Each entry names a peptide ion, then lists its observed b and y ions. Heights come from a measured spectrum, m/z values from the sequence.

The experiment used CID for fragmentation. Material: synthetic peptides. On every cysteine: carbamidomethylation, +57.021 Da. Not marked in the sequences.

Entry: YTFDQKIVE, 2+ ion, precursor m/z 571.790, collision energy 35
247.129	39	y2
265.118	29	b2
360.213	2	y3
412.187	4	b3
439.735	18	y7 2+
448.729	25	b7 2+
488.308	11	y4
490.258	8	y8 2+
498.263	35	b8 2+
527.214	17	b4
616.366	15	y5
655.272	7	b5
731.393	33	y6
783.367	11	b6
878.462	100	y7
896.451	73	b7
979.509	6	y8
995.520	76	b8

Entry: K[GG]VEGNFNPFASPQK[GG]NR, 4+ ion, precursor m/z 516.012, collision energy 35
289.162	1	y2
342.214	3	b2
378.709	3	y5 2+
386.872	50	y9 3+
395.198	5	b6 2+
422.225	3	y6 2+
424.886	10	y10 3+
452.220	24	b7 2+
457.744	3	y7 2+
471.256	2	b3
473.909	9	y11 3+
500.746	4	b8 2+
531.300	9	y3
574.280	2	b9 2+
579.804	100	y9 2+
606.968	5	y15 3+
636.826	7	y10 2+
642.321	10	b5
710.360	2	y11 2+
789.389	6	b6
886.939	1	b14 2+
903.432	5	b7

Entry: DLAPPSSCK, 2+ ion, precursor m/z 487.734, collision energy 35
147.113	30	y1
229.118	32	b2
241.107	4	y4 2+
289.634	2	y5 2+
300.155	94	b3
307.143	3	y2
338.160	4	y6 2+
373.679	85	y7 2+
394.175	25	y3
397.208	52	b4
430.221	29	y8 2+
481.208	14	y4
494.261	8	b5
578.260	35	y5
581.293	3	b6
668.325	1	b7
675.313	39	y6
746.350	16	y7
828.356	100	b8
859.434	1	y8

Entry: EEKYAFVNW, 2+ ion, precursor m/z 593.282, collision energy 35
205.097	58	y1
259.092	2	b2
311.148	1	b5 2+
319.140	58	y2
387.187	3	b3
418.208	33	y3
434.216	3	b7 2+
464.240	5	y7 2+
491.237	81	b8 2+
550.251	6	b4
565.277	100	y4
621.288	8	b5
636.314	6	y5
768.356	10	b6
799.377	9	y6
867.425	19	b7
927.472	7	y7
981.468	46	b8

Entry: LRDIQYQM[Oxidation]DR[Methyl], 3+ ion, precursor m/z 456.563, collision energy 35
135.600	3	b2 2+
189.135	6	y1
226.102	2	y3 2+
249.655	5	b4 2+
270.192	2	b2
290.131	12	y4 2+
304.162	14	y2
313.685	49	b5 2+
371.663	61	y5 2+
385.219	9	b3
395.216	28	b6 2+
435.692	100	y6 2+
451.197	30	y3
492.234	6	y7 2+
498.303	17	b4
532.763	9	b8 2+
549.748	3	y8 2+
579.255	36	y4
590.277	7	b9 2+
626.362	42	b5
627.798	16	y9 2+
742.319	37	y5
789.425	7	b6

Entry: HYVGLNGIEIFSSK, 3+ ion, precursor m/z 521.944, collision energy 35
234.145	4	y2
285.655	3	b5 2+
291.168	2	y5 2+
301.130	2	b2
321.177	13	y3
342.677	3	b6 2+
355.690	8	y6 2+
371.188	18	b7 2+
400.198	2	b3
412.232	13	y7 2+
427.730	54	b8 2+
440.742	6	y8 2+
457.219	8	b4
468.245	24	y4
492.251	30	b9 2+
497.764	7	y9 2+
548.793	20	b10 2+
570.303	9	b5
581.329	64	y5
582.817	8	y11 2+
622.327	22	b11 2+
665.843	10	b12 2+
684.346	4	b6
709.359	2	b13 2+
710.372	100	y6
741.368	39	b7
823.456	4	y7
854.452	7	b8
880.477	4	y8
983.495	4	b9

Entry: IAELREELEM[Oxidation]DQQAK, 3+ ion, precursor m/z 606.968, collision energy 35
185.128	4	b2
314.171	13	b3
346.208	3	y3
356.703	2	b6 2+
421.224	3	b7 2+
427.255	4	b4
433.190	1	y7 2+
474.267	3	y4
477.766	1	b8 2+
489.732	4	y8 2+
542.288	3	b9 2+
554.253	4	y9 2+
583.356	5	b5
589.294	12	y5
615.805	1	b10 2+
618.774	10	y10 2+
696.825	15	y11 2+
712.399	1	b6
737.348	3	b12 2+
753.367	79	y12 2+
801.377	100	b13 2+
817.888	82	y13 2+
836.896	4	b14 2+
841.441	9	b7
853.407	35	y14 2+
865.372	6	y7
954.525	2	b8
978.456	6	y8
1083.568	1	b9
1473.689	1	b12